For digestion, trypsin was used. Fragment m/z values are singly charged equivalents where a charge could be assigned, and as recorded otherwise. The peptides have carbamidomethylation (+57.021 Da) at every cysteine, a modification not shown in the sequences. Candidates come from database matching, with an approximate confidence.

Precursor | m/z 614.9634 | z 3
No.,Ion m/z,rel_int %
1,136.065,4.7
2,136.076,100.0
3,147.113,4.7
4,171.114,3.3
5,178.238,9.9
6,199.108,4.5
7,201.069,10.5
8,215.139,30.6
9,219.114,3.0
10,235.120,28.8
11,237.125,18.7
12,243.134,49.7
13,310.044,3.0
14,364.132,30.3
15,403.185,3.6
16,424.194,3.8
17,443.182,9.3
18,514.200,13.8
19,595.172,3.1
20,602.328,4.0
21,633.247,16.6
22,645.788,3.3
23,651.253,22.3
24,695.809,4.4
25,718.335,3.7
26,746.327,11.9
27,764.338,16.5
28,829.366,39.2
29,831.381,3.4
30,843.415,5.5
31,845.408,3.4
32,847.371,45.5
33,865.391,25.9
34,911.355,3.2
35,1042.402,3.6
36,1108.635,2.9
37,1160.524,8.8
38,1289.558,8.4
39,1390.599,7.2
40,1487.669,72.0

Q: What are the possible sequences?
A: LEIPTEDAMHEMWLK
ID confidence: near certain, 99%
Other contenders: none in contention

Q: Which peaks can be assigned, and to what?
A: 147.11 is y(1), 843.42 is y(6), 1160.52 is y(9), 1289.56 is y(10), 1390.60 is y(11), 695.81 is y(11)²⁺, 1487.67 is y(12), 865.39 is y(14)²⁺, 243.13 is b(2), 215.14 is a(2)

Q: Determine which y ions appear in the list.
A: y1, y6, y9, y10, y11, y12 and y14.